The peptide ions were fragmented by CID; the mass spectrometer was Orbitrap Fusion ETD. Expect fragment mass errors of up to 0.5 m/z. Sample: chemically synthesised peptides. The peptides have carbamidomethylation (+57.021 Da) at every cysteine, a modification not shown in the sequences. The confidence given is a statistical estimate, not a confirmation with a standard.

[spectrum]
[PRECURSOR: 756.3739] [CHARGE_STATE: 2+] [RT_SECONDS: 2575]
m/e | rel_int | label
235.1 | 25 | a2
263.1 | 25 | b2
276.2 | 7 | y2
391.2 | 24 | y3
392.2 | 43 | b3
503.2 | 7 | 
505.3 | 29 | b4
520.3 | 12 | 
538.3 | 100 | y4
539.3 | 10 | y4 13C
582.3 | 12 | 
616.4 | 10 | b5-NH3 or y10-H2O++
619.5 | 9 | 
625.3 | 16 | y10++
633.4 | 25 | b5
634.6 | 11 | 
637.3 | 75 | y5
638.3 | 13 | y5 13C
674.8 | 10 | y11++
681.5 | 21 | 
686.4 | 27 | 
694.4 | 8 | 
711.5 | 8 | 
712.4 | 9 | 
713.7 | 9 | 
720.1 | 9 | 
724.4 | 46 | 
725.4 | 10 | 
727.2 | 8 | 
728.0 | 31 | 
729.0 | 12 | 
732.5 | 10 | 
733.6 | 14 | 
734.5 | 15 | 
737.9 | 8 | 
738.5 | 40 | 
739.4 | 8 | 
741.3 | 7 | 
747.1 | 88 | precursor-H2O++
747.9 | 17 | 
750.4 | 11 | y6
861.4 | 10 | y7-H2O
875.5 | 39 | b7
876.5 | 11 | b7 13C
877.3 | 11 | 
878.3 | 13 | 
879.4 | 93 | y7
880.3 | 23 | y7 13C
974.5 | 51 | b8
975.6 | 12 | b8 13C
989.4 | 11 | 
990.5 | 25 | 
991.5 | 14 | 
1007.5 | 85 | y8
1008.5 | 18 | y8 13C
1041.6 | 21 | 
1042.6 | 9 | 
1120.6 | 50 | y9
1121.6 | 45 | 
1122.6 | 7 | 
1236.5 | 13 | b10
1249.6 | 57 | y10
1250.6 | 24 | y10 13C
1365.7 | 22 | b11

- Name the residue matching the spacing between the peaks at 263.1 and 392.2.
  Delta = 129.1; match: glutamate (E) (residue mass 129.0).

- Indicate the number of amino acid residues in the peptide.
  Residue count: 12.

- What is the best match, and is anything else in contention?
  1. YVELQELVM(+15.99)DEK | 0.99